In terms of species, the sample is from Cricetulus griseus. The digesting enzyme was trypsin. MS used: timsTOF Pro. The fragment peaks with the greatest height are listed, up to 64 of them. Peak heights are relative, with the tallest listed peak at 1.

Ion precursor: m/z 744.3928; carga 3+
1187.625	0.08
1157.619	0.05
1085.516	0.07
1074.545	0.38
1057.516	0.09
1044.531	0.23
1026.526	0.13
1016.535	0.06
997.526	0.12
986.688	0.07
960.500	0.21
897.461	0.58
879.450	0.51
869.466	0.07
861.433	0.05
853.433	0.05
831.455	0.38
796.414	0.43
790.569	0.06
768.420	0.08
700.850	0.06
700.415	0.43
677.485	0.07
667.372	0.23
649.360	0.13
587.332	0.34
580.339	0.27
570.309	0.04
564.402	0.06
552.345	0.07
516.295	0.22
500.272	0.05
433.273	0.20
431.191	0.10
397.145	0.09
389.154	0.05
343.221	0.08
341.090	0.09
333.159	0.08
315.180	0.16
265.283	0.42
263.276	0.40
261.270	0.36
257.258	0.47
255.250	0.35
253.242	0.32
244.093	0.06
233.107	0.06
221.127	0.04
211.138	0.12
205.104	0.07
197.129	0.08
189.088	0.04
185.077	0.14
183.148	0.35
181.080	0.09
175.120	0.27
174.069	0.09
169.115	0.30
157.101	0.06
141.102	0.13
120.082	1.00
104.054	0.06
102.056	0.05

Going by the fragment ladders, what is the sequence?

The precursor has m/z 744.3928 and charge 3+, which gives a neutral mass of 2230.157 Da.

y ions read from the C-terminal end; the starting point is water plus a proton (19.018):
y1 175.120: +156.102 = R
y(n) 516.295: +341.175 = a gap (residues unknown)
y(n) 587.332: +71.037 = A
y(n) 700.415: +113.083 = L/I
y(n) 831.455: +131.040 = M
y(n) 960.500: +129.045 = E
y(n) 1074.545: +114.045 = N
y(n) 1187.625: +113.080 = L/I
From the end of the y ladder to the whole peptide (MH+): 1043.54 = a gap (residues unknown)

b ions, from the N-terminus, starting at a proton (1.007):
b(n) 433.273: +432.266 = maybe Q, or A + G, after taking off the terminal +304.21; order not shown
b(n) 580.339: +147.066 = F
b(n) 667.372: +87.033 = S
b(n) 796.414: +129.042 = E
b(n) 897.461: +101.047 = T
b(n) 1044.531: +147.070 = F
b(n) 1157.619: +113.088 = L/I

Putting the steps together: [432.266]FSETFLNEMLA[341.175]R. This is not a full sequence. Leu and Ile weigh the same, so both are written L.

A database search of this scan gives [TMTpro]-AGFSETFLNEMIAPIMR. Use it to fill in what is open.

Gap 432.266 -> [TMTpro]-AG (432.266)
Gap 341.175 -> PIM (341.177)
Calculated mass 2230.145 Da; observed 2230.157 Da.

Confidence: high
Matched peaks: y1 at 175.120; y4 at 516.295; y5 at 587.332; y6 at 700.415; y7 at 831.455; y8 at 960.500; y9 at 1074.545; y10 at 1187.625; b2 at 433.273; b3 at 580.339; b4 at 667.372; b5 at 796.414; b6 at 897.461; b7 at 1044.531; b8 at 1157.619; y5-NH3 at 570.309; y9-NH3 at 1057.516; b4-H2O at 649.360; b6-H2O at 879.450; b7-H2O at 1026.526; a3 at 552.345; a5 at 768.420; a6 at 869.466; a7 at 1016.535; NE internal at 244.093; imm(E) at 102.056; imm(M) at 104.054; imm(F) at 120.082